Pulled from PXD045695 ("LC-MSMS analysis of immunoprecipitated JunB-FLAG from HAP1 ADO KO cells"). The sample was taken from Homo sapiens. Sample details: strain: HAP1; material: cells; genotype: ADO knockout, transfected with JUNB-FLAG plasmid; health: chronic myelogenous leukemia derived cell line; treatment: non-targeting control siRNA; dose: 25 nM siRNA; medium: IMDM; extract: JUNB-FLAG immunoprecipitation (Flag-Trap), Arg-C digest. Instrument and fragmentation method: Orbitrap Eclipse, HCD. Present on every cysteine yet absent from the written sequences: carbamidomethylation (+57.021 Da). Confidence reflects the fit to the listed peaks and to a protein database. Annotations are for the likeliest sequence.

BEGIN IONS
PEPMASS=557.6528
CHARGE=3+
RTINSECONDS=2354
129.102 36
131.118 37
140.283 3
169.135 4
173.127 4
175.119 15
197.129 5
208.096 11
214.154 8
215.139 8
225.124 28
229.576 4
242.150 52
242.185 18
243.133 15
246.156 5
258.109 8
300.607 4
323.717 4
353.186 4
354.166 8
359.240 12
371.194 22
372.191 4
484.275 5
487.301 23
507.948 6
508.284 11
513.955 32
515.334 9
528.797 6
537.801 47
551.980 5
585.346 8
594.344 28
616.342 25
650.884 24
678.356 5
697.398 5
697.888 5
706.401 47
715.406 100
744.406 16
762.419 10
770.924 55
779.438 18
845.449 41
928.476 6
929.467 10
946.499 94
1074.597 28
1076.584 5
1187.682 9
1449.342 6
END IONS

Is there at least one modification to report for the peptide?
None to report.

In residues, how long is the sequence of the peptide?
Peptide length = 14 residues.

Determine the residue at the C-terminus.
Arginine (R)

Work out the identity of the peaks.
ion	m/z
y1+	175.119
y2+	246.156
y3+	359.240
y4+	487.301
y5+	616.342
y6+	744.406
y7+	845.449
y8+	946.499
y9+	1074.597
y9++	537.801
y10+	1187.682
y10++	594.344
y11++	650.884
y12++	715.406
y13++	779.438
b2+	242.150
b3+	371.194
b4+	484.275
y8-H2O+	928.476
y8-NH3+	929.467
y9-H2O++	528.797
y10-H2O++	585.346
y12-H2O++	706.401
y13-NH3++	770.924
b2-NH3+	225.124
b3-H2O+	353.186
b3-NH3+	354.166
a2+	214.154
precursor-NH3+++	551.980
internal-EL-CO	215.139
internal-LK	242.185
internal-EL	243.133
internal-QE	258.109

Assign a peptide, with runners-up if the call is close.
1) LQELLKTTQEQLAR, probability 99%

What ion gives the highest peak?
The peak at m/z 715.406 is assigned to y12++, which represents the last 12 residues (ELLKTTQEQLAR), charge 2+.